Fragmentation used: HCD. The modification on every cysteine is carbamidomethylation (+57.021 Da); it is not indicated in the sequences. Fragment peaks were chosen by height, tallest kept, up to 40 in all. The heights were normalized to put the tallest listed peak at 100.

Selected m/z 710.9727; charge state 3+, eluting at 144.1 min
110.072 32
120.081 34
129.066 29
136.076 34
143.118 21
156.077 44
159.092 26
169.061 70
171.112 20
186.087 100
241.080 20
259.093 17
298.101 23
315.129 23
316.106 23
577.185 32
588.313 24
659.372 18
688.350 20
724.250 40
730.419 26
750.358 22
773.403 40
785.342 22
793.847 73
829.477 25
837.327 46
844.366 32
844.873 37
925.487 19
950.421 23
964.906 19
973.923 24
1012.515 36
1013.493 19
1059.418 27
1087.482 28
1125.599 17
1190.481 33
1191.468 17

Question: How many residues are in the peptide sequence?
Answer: 17 residues.

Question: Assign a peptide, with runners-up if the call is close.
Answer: GQEETPSWEHILFTCCH
How sure: almost certain

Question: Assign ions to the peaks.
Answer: 110.072 is immonium H | 120.081 is immonium F | 156.077 is y1 | 159.092 is immonium W | 169.061 is b2-NH3 | 186.087 is b2 | 241.080 is EE-H2O internal | 259.093 is EE internal | 298.101 is b3-NH3 | 315.129 is b3 | 316.106 is y2 | 577.185 is y4 | 724.250 is y5 | 750.358 is PSWEHI internal | 793.847 is y12++ | 844.366 is y13++ | 844.873 is y13++ M+1 | 950.421 is y7 | 1087.482 is y8

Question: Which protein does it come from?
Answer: 5'(3')-deoxyribonucleotidase, cytosolic type (NT5C, Q8TCD5), residues 151 to 167.